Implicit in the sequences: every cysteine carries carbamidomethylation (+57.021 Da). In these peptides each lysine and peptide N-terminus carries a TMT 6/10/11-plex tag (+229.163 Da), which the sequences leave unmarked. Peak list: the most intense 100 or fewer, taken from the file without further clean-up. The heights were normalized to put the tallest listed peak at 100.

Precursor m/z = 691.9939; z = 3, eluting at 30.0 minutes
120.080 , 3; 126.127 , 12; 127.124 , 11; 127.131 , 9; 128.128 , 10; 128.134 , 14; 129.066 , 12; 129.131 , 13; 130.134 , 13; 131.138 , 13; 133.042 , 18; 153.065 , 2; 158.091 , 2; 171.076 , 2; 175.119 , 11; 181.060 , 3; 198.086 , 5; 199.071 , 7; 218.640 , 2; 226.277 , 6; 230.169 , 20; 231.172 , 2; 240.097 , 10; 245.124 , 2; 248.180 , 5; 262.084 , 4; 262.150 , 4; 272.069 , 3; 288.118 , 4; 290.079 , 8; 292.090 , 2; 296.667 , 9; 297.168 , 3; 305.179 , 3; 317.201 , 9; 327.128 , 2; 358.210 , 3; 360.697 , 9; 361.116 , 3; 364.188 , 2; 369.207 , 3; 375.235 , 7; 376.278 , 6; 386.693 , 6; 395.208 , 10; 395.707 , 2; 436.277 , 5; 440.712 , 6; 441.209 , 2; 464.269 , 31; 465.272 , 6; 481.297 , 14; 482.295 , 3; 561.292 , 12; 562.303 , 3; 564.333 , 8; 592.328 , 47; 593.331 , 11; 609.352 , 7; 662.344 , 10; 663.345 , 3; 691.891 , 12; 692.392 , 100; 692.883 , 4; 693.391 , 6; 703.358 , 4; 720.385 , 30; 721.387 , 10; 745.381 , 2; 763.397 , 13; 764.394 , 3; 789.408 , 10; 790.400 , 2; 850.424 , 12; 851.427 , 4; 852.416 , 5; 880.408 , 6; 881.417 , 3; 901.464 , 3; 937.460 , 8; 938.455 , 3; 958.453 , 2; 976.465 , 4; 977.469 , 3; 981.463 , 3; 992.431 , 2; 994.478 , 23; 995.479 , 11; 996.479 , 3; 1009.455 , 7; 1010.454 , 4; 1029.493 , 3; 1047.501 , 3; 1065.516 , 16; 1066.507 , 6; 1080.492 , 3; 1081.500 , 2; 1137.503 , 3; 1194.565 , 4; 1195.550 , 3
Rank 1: SFQQCEAGSSTTGELSR, 0.99
PTMs: only the fixed ones
Molecular formula: C81[13C]4H137N24[15N]O33S
Theoretical neutral mass: 2072.9636 Da
Share of listed intensity explained: 78%
Backbone bonds with an ion: 15 of 16
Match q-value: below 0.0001
Protein match: Cytoskeleton-associated protein 2-like (CKAP2L, Q8IYA6)
Residues: 120-136
Residues whose order the peaks leave open: G13-E14
Interpreted peaks:
120.080 → imm F
126.127 → tag reporter
127.124 → tag reporter
127.131 → tag reporter
128.128 → tag reporter
128.134 → tag reporter
129.066 → internal AG
129.131 → tag reporter
130.134 → tag reporter
131.138 → tag reporter
133.042 → imm C(cam)
158.091 → y1-NH3+
175.119 → y1+
230.169 → tag ion
231.172 → tag ion iso1
245.124 → y2-NH3+
262.084 → internal CE-CO
262.150 → y2+
272.069 → internal CE-H2O
288.118 → internal TGE
290.079 → internal CE
317.201 → b1+
358.210 → y3-NH3+
361.116 → internal CEA
375.235 → y3+
436.277 → a2+
464.269 → b2+
465.272 → b2+ iso1
561.292 → y5+
564.333 → a3+
592.328 → b3+
593.331 → b3+ iso1
662.344 → y6+
663.345 → y6+ iso1
692.392 → a4+
693.391 → a4+ iso1
703.358 → b4-NH3+
720.385 → b4+
721.387 → b4+ iso1
745.381 → y7-H2O+
763.397 → y7+
764.394 → y7+ iso1
850.424 → y8+
851.427 → y8+ iso1
852.416 → a5+
880.408 → b5+
881.417 → b5+ iso1
937.460 → y9+
938.455 → y9+ iso1
976.465 → y10-H2O+
977.469 → y10-H2O+ iso1
981.463 → a6+
992.431 → b6-NH3+
994.478 → y10+
995.479 → y10+ iso1
996.479 → y10+ iso2
1009.455 → b6+
1010.454 → b6+ iso1
1047.501 → y11-H2O+
1065.516 → y11+
1080.492 → b7+
1081.500 → b7+ iso1
1137.503 → b8+
1194.565 → y12+

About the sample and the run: This sample is of Homo sapiens origin. Sample conditions: strain: SaOS-2; material: osteosarcoma cells; tmt mix: MST4 overexpression and empty vector control, three replicates each. enzyme=trypsin. Instrument used: Orbitrap Fusion. Fragmentation used: HCD.